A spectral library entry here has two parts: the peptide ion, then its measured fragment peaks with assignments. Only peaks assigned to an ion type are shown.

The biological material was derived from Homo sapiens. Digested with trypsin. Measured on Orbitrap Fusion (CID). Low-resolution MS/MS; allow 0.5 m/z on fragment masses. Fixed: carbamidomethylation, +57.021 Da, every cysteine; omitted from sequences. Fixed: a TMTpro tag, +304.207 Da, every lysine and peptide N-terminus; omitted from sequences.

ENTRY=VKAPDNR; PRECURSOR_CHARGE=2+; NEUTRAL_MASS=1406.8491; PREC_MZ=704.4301
|m/z|height [%]|Ion|
|:-:|:-:|:-:|
|272.1|10|y2-NH3|
|289.2|56|y2|
|501.2|8|y4|
|572.2|9|y5|
|695.2|36|precursor-H2O++|
|836.5|10|b2|
|907.6|12|b3|
|1004.6|11|y6 or b4|
|1119.8|100|b5|
|1120.7|34|b5 isotope|
Estimated confidence: 95%

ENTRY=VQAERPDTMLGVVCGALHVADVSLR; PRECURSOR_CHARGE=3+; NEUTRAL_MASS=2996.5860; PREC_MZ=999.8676
|m/z|height [%]|Ion|
|:-:|:-:|:-:|
|474.3|27|y4|
|551.0|17|b7++|
|660.4|13|y6|
|661.4|7|y6 isotope|
|704.3|9|y20+++|
|723.3|5|b10++|
|759.4|9|y7|
|801.6|26|b12++|
|851.4|19|b13++|
|896.5|9|y8|
|931.2|11|b14++|
|959.7|9|b15++|
|1051.8|37|b17++|
|1120.2|35|b18++|
|1133.7|23|y21++|
|1169.6|16|b19++|
|1205.6|8|b20++|
|1263.0|100|b21++|
|1297.7|30|y12 or y24++|
|1312.6|10|b22++|
|1396.7|11|y13|
|1397.8|10|y13 isotope|
|1412.1|8|b24++|
|1897.9|12|y18|
|1900.0|9|b15-H2O|
Estimated confidence: 99%

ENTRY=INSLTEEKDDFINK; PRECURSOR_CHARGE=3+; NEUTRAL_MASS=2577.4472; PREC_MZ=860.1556
|m/z|height [%]|Ion|
|:-:|:-:|:-:|
|418.3|15|b1|
|451.3|20|y1|
|565.4|52|y2|
|678.5|14|y3|
|732.6|14|b4|
|744.6|23|y7++|
|762.7|19|b8++|
|809.4|23|y8++|
|820.1|89|b9++|
|825.6|84|y4|
|826.7|35|y4 isotope|
|833.6|19|b5|
|873.5|13|y9++|
|877.6|100|b10++|
|940.6|41|y5|
|941.7|22|y5 isotope|
|951.3|49|b11++|
|962.6|16|b6|
|1007.8|46|b12++|
|1055.7|23|y6 or b13-H2O++|
|1064.8|33|b13++|
|1081.4|51|y13++|
|1091.7|15|b7|
Estimated confidence: 99%